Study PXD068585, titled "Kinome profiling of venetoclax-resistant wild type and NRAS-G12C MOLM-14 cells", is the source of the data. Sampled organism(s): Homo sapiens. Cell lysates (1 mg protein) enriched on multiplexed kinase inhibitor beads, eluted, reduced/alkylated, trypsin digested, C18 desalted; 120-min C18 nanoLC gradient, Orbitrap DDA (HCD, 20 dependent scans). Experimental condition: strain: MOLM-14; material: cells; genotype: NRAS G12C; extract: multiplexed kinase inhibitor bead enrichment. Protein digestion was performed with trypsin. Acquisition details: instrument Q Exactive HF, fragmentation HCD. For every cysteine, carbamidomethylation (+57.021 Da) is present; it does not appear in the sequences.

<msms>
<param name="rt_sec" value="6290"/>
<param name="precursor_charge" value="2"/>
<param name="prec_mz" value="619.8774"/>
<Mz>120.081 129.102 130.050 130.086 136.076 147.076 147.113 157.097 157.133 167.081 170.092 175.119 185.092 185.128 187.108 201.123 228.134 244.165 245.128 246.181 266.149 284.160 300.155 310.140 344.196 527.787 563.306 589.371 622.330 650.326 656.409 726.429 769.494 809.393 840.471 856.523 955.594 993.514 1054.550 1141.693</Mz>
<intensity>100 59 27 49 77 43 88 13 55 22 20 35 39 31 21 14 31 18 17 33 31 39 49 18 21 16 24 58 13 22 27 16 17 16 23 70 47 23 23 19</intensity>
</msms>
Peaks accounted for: 175.119: y1 +R, 656.409: y6, 769.494: y7 +I, 856.523: y8 +S, 955.594: y9 +V, 1141.693: y11 +SV, 185.092: b2 +PS, 284.160: b3 +V, 167.081: b2-H2O, 266.149: b3-H2O, 157.097: a2
Proposed peptides: {"PSVVSITGPLIR": "confident, 99%"}
Cleavages seen: 7 of 11
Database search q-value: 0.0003
Source protein: Stalled ribosome sensor GCN1 (GCN1, Q92616)
Position in protein: 2301-2312
Residues whose order the peaks leave open: T7-I11